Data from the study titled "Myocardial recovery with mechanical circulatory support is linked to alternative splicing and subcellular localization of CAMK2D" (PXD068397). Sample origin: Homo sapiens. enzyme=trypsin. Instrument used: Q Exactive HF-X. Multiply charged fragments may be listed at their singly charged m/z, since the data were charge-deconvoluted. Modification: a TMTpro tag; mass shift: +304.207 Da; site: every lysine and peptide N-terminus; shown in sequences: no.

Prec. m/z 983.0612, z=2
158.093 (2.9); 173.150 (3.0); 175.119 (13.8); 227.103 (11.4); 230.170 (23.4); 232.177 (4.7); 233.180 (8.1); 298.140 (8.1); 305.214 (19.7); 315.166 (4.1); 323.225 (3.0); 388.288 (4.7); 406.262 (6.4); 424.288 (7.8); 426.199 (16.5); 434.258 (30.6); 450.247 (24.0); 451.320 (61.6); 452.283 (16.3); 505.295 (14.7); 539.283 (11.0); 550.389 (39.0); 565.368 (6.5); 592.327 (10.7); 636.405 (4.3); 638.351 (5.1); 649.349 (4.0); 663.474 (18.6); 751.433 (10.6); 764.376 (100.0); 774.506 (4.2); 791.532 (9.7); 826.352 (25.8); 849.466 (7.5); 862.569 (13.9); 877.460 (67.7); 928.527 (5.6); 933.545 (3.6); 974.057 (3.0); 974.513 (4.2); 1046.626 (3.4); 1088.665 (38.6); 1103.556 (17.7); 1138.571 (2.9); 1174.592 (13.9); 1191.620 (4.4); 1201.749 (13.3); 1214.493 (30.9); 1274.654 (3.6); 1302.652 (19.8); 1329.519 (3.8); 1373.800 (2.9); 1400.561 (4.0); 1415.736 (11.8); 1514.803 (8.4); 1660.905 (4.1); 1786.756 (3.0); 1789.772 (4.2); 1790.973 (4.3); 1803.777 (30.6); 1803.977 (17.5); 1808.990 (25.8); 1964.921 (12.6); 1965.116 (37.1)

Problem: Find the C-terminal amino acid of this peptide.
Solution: Lysine, i.e. K.

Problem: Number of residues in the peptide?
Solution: 13 residues long.

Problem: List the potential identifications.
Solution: EASGDLPEAQIVK
Match confidence: 99%
Next best: none

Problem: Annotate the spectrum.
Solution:
ion	m/z
b5+	764.376
b6+	877.460
y1+	451.320
y2+	550.389
y7+	1088.665
p+	1965.116
b1+	434.258
b10+	1302.652
intact tag	305.214
y3+	663.474
b8+	1103.556
int PEAQ	426.199
b2+	505.295
y5+	862.569
b9+	1174.592
y8+	1201.749
b11+	1415.736
int PE	227.103
int PEAQI	539.283
b3+	592.327
y4+	791.532
b12+	1514.803
int PEA	298.140
a6+	849.466
a1+	406.262
int PEAQIV	638.351
y4-NH3+	774.506
b7+	974.513
b4+	649.349
a10+	1274.654
p-H2O++	974.057
y10+	1373.800

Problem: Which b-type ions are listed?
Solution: b1, b2, b3, b4, b5, b6, b7, b8, b9, b10, b11 and b12.